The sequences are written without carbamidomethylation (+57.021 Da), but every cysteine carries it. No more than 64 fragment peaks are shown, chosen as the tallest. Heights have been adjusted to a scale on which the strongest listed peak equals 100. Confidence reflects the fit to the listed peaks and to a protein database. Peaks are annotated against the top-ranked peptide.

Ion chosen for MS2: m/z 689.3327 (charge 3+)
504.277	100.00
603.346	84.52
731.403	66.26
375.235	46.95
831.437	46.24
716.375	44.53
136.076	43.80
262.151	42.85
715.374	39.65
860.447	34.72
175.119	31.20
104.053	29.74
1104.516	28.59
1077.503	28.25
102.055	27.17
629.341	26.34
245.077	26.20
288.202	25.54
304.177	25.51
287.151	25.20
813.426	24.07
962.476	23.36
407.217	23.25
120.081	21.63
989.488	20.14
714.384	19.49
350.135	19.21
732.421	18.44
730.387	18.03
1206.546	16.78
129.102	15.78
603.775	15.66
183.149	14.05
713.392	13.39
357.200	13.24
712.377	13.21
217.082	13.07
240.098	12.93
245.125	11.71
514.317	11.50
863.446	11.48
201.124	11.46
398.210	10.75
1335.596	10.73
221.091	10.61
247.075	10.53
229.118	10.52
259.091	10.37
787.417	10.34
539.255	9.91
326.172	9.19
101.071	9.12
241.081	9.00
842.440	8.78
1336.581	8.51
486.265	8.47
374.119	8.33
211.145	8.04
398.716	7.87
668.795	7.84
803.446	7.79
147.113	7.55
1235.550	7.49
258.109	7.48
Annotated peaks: [(504.28, "y_4+"), (603.35, "y_5+"), (731.40, "y_6+"), (375.24, "y_3+"), (831.44, "b_7+"), (262.15, "y_2+"), (860.45, "y_7+"), (175.12, "y_1+"), (104.05, "imm(M)"), (1104.52, "y_9+"), (1077.50, "b_9+"), (102.06, "imm(E)"), (629.34, "b_5+"), (245.08, "DE internal"), (304.18, "b_2+"), (287.15, "b_2-NH3+"), (813.43, "b_7-H2O+"), (962.48, "b_8+"), (407.22, "b_7-H2O++"), (120.08, "imm(F)"), (989.49, "y_8+"), (714.38, "y_6-NH3+"), (730.39, "b_6+"), (1206.55, "b_10+"), (603.78, "b_10++"), (183.15, "PI-CO internal"), (713.39, "y_6-H2O+"), (357.20, "y_6-H2O++"), (712.38, "b_6-H2O+"), (217.08, "DT internal"), (240.10, "EQ-H2O internal"), (245.13, "y_2-NH3+"), (514.32, "b_4+"), (201.12, "LS internal"), (1335.60, "b_11+"), (247.08, "MD internal"), (229.12, "ID internal"), (259.09, "EE internal"), (539.26, "b_9++"), (326.17, "PID internal"), (101.07, "imm(Q)"), (241.08, "EE-H2O internal"), (842.44, "y_7-H2O+"), (486.27, "y_4-H2O+"), (374.12, "DEE internal"), (211.15, "PI internal"), (803.45, "a_7+"), (1235.55, "y_10+"), (258.11, "EQ internal")]
Call: FRPIDTTMDEEQVELSR
Confidence: 99%
Modified residues: none | Molecular formula: C87H140N24O32S | Explained intensity: 80% | Source protein: Calcineurin B homologous protein 3 (TESC, Q96BS2)

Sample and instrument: In terms of species, the sample is from Homo sapiens. Recorded for this sample: material: prostate tissue, FFPE radical prostatectomy; method: Super-SILAC spike-in standard, Q Exactive; extract: whole cell protein extract, FASP digest, SAX fractionation. Dissociation method: HCD.